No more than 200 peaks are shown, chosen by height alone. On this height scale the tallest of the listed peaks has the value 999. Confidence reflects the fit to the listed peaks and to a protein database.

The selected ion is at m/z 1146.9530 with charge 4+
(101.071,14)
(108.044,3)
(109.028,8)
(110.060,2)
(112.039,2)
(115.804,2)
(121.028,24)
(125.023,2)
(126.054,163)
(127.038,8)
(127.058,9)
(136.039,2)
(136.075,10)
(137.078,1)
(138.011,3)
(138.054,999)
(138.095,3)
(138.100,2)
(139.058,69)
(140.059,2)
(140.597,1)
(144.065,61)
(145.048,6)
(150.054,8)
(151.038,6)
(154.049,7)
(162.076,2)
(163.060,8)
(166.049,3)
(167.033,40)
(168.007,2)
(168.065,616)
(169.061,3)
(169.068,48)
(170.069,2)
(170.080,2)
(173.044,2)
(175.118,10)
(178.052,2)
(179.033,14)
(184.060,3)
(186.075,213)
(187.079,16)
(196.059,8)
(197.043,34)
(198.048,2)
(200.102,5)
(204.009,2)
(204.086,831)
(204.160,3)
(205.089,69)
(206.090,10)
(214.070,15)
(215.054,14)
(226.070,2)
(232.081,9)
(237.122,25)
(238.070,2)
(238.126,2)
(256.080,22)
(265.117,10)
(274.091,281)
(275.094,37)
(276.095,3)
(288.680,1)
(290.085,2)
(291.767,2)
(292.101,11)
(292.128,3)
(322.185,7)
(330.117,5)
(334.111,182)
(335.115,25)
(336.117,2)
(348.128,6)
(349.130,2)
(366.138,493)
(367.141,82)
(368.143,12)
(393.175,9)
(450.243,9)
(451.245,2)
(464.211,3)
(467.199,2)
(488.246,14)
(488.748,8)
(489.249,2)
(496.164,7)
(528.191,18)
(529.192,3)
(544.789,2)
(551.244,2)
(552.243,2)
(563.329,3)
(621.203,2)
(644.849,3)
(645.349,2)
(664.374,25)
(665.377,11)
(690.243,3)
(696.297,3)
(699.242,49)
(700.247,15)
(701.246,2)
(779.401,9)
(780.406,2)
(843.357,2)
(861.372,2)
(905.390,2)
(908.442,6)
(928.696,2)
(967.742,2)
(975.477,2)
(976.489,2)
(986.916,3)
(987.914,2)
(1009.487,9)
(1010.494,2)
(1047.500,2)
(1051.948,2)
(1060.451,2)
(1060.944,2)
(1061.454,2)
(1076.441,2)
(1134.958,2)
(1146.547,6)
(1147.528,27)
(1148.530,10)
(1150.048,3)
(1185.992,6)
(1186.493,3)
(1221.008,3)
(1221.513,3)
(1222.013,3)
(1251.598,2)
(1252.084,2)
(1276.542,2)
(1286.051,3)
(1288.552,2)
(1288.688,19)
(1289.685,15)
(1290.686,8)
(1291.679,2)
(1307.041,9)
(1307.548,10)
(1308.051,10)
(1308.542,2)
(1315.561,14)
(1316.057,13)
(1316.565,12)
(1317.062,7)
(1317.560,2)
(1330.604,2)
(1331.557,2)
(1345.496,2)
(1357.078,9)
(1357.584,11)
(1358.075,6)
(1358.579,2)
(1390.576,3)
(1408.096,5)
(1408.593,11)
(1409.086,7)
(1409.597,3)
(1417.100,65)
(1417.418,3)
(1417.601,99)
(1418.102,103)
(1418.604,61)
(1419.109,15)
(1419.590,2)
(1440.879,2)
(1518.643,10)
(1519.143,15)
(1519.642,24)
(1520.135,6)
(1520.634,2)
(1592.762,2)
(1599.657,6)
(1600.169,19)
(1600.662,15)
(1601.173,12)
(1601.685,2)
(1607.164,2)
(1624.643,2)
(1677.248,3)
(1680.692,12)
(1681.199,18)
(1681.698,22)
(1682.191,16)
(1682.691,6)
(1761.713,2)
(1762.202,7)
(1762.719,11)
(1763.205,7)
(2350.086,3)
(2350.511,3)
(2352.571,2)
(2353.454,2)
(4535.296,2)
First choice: no peptide assigned

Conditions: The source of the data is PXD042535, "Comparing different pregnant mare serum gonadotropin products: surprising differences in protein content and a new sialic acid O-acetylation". The sample originates from Equus caballus. Conditions of this sample: material: pregnant mare serum gonadotropin product; product: company A. The digest was prepared with trypsin. For these measurements the instrument was Q Exactive.